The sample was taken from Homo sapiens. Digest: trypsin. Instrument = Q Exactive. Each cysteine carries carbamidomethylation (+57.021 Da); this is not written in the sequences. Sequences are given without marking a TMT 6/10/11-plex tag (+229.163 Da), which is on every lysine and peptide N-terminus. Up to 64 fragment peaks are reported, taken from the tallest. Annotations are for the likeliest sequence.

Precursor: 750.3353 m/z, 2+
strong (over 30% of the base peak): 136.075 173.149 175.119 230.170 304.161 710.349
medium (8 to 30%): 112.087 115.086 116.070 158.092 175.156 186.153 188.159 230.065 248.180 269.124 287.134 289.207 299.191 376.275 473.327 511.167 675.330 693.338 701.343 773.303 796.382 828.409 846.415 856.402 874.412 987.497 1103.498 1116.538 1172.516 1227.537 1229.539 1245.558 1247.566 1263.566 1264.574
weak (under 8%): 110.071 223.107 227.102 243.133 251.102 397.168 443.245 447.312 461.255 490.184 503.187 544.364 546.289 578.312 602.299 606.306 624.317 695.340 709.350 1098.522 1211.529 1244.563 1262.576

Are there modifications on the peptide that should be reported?
Yes. The peptide carries the following: phosphorylation on S1.

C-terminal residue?
Residue: arginine (R).

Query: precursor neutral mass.
It comes to 1498.656 Da, via (m/z − 1.00728) × 2.

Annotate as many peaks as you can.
{"y1 +R": 175.12, "y2 +E": 304.16, "y4 +LE": 546.29, "y5 +Y": 709.35, "y6 +S": 796.38, "y9 +GSY": 1103.50, "b1 +S[+79.9663]": 397.17, "y1-NH3": 158.09, "y2-NH3": 287.13, "b3-H3PO4": 443.25, "b4-H3PO4": 606.31, "b5-H3PO4": 693.34, "b5-H2O": 773.30, "b6-H3PO4": 856.40, "b8-H3PO4": 1098.52, "p-H3PO4++": 701.34, "immonium R-NH3": 112.09, "immonium Y": 136.08, "cleaved tag": 230.17}

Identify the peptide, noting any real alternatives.
S[+79.9663]GSYSYLEER
Estimated confidence: very high
Also possible: none found

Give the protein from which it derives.
Protein phosphatase 1 regulatory subunit 12A (PPP1R12A, O14974), residues 908 to 917.

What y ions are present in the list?
y1, y2, y4, y5, y6 and y9.

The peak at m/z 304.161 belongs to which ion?
What appears at m/z 304.161 is y2, namely the last 2 residues (ER), charge 1+.

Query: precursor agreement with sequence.
That is an error of +1.1 ppm, since the calculated m/z is 750.3345.